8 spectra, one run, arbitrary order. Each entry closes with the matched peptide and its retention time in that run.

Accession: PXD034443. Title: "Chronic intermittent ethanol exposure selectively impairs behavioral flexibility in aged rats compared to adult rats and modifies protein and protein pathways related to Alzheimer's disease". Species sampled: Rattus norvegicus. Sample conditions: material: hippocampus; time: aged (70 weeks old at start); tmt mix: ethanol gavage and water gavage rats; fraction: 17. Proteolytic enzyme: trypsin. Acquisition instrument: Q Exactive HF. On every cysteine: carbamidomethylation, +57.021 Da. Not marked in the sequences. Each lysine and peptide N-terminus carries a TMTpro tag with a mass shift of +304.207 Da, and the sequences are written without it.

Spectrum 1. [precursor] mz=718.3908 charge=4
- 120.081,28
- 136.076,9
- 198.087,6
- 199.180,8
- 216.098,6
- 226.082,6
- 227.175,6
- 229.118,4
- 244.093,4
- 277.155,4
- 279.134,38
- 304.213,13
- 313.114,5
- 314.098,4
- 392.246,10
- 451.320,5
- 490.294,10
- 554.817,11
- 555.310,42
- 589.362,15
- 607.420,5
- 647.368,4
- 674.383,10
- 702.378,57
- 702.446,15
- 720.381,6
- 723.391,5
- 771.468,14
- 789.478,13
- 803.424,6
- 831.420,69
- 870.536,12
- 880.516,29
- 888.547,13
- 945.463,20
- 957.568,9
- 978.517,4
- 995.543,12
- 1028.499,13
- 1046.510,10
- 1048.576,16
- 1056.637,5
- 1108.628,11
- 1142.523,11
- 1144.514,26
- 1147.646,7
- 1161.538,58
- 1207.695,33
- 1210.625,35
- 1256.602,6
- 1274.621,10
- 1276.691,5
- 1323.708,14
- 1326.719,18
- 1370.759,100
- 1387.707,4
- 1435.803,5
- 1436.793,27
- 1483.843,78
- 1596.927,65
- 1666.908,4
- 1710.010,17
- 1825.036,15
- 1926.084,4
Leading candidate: SYFENTDILIYVIDSADRK
Probability correct: 0.99
Assigned peaks: 120.081 immonium F, 136.076 immonium Y, 198.087 NT-18 internal, 199.180 IL-28 internal, 216.098 NT internal, 226.082 EN-18 internal, 227.175 IL internal, 229.118 DI internal, 244.093 EN internal, 277.155 IY internal, 304.213 y2^2+, 392.246 b1, 451.320 y1, 554.817 y7^2+, 555.310 b2, 607.420 y2, 674.383 a3, 702.378 b3, 803.424 a4, 831.420 b4, 880.516 y5, 945.463 b5, 978.517 y6-17, 995.543 y6, 1028.499 b6-18, 1046.510 b6, 1108.628 y7, 1144.514 b7-17, 1161.538 b7, 1207.695 y8, 1210.625 b18^2+, 1256.602 b8-18, 1274.621 b8, 1370.759 y9, 1387.707 b9, 1483.843 y10, 1596.927 y11, 1710.010 y12, 1825.036 y13, 1926.084 y14
Recorded at 97.9 min

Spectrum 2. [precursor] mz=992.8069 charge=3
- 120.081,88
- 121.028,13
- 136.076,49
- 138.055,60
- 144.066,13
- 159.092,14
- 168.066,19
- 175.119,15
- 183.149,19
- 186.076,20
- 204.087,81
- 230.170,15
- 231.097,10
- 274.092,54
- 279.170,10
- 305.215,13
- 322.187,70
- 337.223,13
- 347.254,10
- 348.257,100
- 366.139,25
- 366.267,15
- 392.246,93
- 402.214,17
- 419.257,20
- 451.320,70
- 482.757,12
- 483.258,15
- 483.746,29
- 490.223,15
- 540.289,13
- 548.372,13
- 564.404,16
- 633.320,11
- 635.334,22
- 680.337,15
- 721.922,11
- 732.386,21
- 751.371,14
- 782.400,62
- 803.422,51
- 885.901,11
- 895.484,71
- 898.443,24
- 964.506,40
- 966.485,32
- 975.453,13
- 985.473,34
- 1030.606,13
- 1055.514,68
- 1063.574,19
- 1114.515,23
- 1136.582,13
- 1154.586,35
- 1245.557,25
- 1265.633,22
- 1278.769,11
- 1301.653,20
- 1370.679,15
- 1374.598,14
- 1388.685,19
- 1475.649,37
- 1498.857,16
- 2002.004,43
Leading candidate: SGEGFLCVFSITEMESFAATADFR
Probability correct: 0.99
Assigned peaks: 120.081 immonium F, 175.119 y1, 231.097 TE internal, 305.215 cleaved tag, 322.187 y2, 392.246 b1, 635.334 b4, 680.337 y6, 751.371 y7, 782.400 b5, 895.484 b6, 898.443 y8, 985.473 y9, 1055.514 b7, 1114.515 y10, 1136.582 b8-18, 1154.586 b8, 1245.557 y11, 1301.653 b9, 1370.679 b10-18, 1374.598 y12, 1388.685 b10, 1475.649 y13
Recorded at 108.4 min

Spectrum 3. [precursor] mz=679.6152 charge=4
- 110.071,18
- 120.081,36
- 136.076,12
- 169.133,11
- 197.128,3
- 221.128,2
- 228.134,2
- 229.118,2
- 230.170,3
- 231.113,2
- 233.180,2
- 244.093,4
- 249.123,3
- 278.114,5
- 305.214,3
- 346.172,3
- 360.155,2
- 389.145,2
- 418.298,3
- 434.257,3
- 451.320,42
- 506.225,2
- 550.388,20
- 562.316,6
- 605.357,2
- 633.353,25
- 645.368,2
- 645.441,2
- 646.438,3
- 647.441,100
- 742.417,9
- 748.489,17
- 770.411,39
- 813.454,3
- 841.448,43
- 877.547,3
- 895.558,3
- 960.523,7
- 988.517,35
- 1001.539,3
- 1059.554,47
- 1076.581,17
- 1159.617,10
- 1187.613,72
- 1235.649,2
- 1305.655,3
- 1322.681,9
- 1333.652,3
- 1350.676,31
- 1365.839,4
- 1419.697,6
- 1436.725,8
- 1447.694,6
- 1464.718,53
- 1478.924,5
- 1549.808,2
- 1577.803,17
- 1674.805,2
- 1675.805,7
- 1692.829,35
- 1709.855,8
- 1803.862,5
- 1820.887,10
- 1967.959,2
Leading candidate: EGAAHAFAQYNLDQFTPVK
Probability correct: 0.99
Assigned peaks: 110.071 immonium H, 120.081 immonium F, 136.076 immonium Y, 169.133 PV-28 internal, 197.128 PV internal, 221.128 FT-28 internal, 228.134 NL internal, 229.118 LD internal, 231.113 FT-18 internal, 244.093 DQ internal, 249.123 FT internal, 278.114 YN internal, 305.214 cleaved tag, 434.257 b1, 451.320 y1, 506.225 YNLD internal, 550.388 y2, 562.316 b3, 605.357 a4, 633.353 b4, 647.441 y3, 742.417 a5, 748.489 y4, 770.411 b5, 813.454 a6, 841.448 b6, 877.547 y5-18, 895.558 y5, 960.523 a7, 988.517 b7, 1059.554 b8, 1159.617 a9, 1187.613 b9, 1322.681 a10, 1333.652 b10-17, 1350.676 b10, 1436.725 a11, 1447.694 b11-17, 1464.718 b11, 1549.808 a12, 1577.803 b12, 1674.805 b13-18, 1675.805 b13-17, 1692.829 b13, 1803.862 b14-17, 1820.887 b14, 1967.959 b15
Recorded at 73.3 min

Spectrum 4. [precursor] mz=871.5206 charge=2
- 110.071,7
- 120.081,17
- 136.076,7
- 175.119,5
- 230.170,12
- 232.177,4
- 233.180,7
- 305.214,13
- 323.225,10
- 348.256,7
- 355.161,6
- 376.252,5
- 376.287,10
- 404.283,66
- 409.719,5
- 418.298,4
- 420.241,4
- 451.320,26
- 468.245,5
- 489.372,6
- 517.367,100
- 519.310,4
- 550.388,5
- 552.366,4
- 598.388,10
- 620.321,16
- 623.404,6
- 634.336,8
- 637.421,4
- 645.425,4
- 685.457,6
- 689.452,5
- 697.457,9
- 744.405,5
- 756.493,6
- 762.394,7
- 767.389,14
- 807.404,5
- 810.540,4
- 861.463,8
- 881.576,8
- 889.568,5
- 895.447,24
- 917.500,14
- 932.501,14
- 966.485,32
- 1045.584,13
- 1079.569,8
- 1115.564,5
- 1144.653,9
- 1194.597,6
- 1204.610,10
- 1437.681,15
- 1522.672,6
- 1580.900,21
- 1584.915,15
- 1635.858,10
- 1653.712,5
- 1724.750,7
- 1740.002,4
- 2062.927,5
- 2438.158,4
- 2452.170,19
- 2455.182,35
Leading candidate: VDDQVAIVFK
Probability correct: 0.99
Assigned peaks: 120.081 immonium F, 305.214 cleaved tag, 376.287 a1, 404.283 b1, 451.320 y1, 519.310 b2, 598.388 y2, 634.336 b3, 697.457 y3, 762.394 b4, 810.540 y4, 861.463 b5, 881.576 y5, 932.501 b6, 1045.584 b7, 1144.653 b8
Recorded at 79.5 min

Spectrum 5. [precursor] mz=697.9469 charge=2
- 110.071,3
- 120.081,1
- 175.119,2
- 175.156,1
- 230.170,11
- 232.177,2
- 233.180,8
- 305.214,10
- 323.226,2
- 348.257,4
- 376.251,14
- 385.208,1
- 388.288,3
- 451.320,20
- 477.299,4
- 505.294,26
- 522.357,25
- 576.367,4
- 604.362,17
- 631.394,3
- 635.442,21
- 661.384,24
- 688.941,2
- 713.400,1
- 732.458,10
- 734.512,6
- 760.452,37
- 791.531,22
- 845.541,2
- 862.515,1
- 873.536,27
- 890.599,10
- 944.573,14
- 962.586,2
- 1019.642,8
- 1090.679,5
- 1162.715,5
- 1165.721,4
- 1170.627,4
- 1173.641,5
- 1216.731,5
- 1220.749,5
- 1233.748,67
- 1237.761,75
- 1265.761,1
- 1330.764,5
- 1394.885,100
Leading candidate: AEVGVIAK
Probability correct: 0.99
Assigned peaks: 305.214 cleaved tag, 348.257 a1, 376.251 b1, 385.208 EVGV internal, 451.320 y1, 477.299 a2, 505.294 b2, 522.357 y2, 576.367 a3, 604.362 b3, 635.442 y3, 661.384 b4, 688.941 parent-18^2+, 732.458 a5, 734.512 y4, 760.452 b5, 791.531 y5, 845.541 a6, 873.536 b6, 890.599 y6, 944.573 b7, 1019.642 y7, 1394.885 parent
Recorded at 53.9 min

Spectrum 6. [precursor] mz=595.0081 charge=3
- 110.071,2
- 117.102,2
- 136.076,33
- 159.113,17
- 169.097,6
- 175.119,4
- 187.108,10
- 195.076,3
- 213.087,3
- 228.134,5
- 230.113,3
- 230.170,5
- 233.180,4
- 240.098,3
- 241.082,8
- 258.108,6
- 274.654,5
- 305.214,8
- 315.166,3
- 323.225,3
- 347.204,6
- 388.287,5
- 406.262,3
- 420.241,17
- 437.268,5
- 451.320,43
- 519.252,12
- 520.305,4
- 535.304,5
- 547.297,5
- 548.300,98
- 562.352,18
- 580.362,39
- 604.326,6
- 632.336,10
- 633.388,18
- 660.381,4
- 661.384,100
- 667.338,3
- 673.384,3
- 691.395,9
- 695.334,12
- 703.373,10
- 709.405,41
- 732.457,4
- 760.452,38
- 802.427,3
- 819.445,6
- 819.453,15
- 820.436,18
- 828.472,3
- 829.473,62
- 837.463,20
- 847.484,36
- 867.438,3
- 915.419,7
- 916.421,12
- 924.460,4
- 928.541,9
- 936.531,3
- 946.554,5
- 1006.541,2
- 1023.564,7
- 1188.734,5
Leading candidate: DQIVSVQEEK
Probability correct: 0.99
Assigned peaks: 159.113 VS-28 internal, 169.097 VS-18 internal, 187.108 VS internal, 228.134 VQ internal, 230.113 QE-28 internal, 240.098 QE-18 internal, 258.108 QE internal, 305.214 cleaved tag, 315.166 SVQ internal, 420.241 b1, 451.320 y1, 520.305 a2, 548.300 b2, 562.352 y2-18, 580.362 y2, 633.388 a3, 661.384 b3, 673.384 y9-18^2+, 691.395 y3-18, 709.405 y3, 732.457 a4, 760.452 b4, 819.453 y4-18, 820.436 y4-17, 829.473 b5-18, 837.463 y4, 847.484 b5, 928.541 b6-18, 936.531 y5, 946.554 b6, 1006.541 y6-17, 1023.564 y6
Recorded at 51.1 min

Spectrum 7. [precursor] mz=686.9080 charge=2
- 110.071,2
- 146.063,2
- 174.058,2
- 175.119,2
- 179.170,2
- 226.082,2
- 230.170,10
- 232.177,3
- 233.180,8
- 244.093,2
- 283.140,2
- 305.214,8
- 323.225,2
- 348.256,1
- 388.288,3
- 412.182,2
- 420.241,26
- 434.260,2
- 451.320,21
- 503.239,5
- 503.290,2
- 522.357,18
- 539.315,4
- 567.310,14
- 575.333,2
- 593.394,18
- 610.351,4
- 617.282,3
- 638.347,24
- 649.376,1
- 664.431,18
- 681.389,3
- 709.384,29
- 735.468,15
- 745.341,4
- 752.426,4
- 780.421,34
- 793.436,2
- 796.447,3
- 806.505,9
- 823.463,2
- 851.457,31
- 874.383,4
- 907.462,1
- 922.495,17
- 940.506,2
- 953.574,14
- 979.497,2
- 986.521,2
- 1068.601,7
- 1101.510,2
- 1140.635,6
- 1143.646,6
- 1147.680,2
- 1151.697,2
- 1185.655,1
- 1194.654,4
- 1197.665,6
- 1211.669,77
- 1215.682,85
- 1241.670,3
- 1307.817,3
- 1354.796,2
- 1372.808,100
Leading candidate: DFAAAAAK
Probability correct: 0.99
Assigned peaks: 305.214 cleaved tag, 420.241 b1, 451.320 y1, 522.357 y2, 539.315 a2, 567.310 b2, 593.394 y3, 610.351 a3, 638.347 b3, 664.431 y4, 681.389 a4, 709.384 b4, 735.468 y5, 752.426 a5, 780.421 b5, 806.505 y6, 823.463 a6, 851.457 b6, 922.495 b7, 953.574 y7, 1372.808 parent
Recorded at 48.7 min

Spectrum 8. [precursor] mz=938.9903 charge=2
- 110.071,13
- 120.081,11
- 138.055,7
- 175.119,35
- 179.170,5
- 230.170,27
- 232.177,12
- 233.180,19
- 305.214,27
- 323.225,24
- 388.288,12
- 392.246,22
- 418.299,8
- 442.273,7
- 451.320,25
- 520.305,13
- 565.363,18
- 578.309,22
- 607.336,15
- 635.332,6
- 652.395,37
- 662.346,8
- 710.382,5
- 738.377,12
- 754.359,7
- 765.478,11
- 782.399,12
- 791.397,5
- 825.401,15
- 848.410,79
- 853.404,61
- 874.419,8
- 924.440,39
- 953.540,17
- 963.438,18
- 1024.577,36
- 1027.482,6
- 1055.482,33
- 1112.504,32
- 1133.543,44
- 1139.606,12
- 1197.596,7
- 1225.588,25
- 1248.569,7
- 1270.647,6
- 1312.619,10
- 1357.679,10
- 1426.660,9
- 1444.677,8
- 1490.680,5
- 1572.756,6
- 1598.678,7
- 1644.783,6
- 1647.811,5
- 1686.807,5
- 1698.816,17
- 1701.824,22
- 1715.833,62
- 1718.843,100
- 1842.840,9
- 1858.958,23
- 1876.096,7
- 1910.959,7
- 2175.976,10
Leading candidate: SQSMDAMGLSNK
Probability correct: 0.99
Assigned peaks: 305.214 cleaved tag, 392.246 b1, 451.320 y1, 520.305 b2, 565.363 y2, 607.336 b3, 652.395 y3, 710.382 a4, 738.377 b4, 765.478 y4, 853.404 b5, 924.440 b6, 953.540 y6, 1024.577 y7, 1027.482 a7, 1055.482 b7, 1112.504 b8, 1139.606 y8, 1197.596 a9, 1225.588 b9, 1270.647 y9, 1312.619 b10, 1357.679 y10, 1426.660 b11
Recorded at 54.3 min